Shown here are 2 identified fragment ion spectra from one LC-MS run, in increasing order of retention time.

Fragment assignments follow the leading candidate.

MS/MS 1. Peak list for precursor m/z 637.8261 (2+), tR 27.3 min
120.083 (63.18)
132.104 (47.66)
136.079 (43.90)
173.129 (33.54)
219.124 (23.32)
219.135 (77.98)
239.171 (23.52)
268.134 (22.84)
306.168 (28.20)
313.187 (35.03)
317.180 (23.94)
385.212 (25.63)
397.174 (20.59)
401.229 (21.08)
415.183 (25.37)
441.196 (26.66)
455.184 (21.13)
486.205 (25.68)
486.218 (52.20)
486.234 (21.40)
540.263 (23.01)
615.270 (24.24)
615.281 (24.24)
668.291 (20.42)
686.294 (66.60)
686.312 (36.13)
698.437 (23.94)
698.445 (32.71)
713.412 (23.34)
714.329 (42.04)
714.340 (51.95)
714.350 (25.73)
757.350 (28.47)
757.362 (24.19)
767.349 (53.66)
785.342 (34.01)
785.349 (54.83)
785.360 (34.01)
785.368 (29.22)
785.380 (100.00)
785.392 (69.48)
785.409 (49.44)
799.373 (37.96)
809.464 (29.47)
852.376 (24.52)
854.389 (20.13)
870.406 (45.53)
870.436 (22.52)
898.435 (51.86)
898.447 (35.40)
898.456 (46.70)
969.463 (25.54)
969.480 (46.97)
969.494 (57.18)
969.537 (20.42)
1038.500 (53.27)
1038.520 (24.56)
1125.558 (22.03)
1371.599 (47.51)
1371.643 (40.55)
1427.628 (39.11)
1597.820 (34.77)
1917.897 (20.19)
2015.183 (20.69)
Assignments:
* 132.104 = y1
* 219.135 = y2
* 306.168 = y3
* 385.212 = b4
* 714.329 = b7
* 785.368 = b8
* 898.456 = b9
* 969.494 = b10
* 767.349 = b8-H2O
* 1038.520 = b11-H2O
* 1125.558 = b12-H2O
Peptide: VPSTEAEALASSL
How sure: 98%
Next best: nothing close

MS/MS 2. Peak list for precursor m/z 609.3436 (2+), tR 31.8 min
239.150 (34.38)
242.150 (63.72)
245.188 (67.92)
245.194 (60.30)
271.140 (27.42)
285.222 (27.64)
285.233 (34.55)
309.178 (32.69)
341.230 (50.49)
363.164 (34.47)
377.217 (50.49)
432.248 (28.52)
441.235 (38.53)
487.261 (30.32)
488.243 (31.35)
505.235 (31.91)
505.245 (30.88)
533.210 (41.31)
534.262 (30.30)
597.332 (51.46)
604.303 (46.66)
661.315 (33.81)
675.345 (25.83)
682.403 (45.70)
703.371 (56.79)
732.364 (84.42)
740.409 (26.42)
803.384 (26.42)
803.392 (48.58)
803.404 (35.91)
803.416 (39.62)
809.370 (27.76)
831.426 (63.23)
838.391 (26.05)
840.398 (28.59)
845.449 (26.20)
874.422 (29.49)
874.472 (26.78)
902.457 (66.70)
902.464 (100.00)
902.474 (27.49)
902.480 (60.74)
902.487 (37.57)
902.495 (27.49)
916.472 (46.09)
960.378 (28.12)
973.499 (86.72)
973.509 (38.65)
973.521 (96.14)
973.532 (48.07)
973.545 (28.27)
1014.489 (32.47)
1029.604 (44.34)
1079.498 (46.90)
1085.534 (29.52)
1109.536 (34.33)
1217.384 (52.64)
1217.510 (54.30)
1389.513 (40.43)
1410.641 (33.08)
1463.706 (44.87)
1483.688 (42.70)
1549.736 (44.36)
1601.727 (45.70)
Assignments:
* 245.188 = y2
* 242.150 = b3
* 604.303 = b7
* 703.371 = b8
* 831.426 = b9
* 902.474 = b10
* 973.509 = b11
* 874.472 = a10
Peptide: AVAYGAAVQAAIL
How sure: 90%
Next best: nothing close

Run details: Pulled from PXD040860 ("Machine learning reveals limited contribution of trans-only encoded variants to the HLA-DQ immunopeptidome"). organism=Homo sapiens. Sample conditions: run type: fraction series; strain: IHW09090; material: HLA-homozygous B lymphoblastoid cells; medium: RPMI with 15% fetal bovine serum and sodium pyruvate; extract: HLA-DQ-bound peptides (SPVL3 antibody affinity eluate); fraction: RP-HPLC fraction 23. The peptides were not produced by a protease digestion step. Instrument = TripleTOF 5600.